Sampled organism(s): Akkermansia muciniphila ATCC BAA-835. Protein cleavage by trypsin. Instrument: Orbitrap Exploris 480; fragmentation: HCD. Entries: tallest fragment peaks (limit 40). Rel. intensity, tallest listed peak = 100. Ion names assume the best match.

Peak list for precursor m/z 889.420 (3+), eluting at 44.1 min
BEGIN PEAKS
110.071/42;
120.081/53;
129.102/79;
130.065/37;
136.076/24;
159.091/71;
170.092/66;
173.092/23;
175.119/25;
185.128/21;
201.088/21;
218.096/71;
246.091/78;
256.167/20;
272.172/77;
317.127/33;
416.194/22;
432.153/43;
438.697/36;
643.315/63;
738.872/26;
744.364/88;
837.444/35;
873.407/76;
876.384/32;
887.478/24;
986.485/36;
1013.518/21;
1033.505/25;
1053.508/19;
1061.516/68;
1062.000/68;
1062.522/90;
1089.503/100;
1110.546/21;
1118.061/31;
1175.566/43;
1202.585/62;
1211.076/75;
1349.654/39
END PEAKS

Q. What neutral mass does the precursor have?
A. Computed: 2665.238 Da. Method: (m/z − 1.00728) × 3.

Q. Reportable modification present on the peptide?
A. No.

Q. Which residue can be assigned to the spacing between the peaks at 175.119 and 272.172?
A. Gap 97.053: proline (P), residue mass 97.053.

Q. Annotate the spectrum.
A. 175.119 [y1]; 272.172 [y2]; 643.315 [y6]; 744.364 [y7]; 873.407 [y8]; 986.485 [y9]; 1089.503 [y10]; 1202.585 [y11]; 1349.654 [y12]; 1061.516 [y19++]; 1118.061 [y20++]; 1175.566 [y21++]; 1211.076 [y22++]; 246.091 [b2]; 317.127 [b3]; 432.153 [b4]; 218.096 [a2]; 173.092 [int(AE-CO)]; 201.088 [int(AE)]; 120.081 [Imm-F]; 159.091 [Imm-W]

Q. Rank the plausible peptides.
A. NMADLGAESWNKFLCIETGNAEPR
Assignment confidence: 99%

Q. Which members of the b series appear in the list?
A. b2, b3 and b4.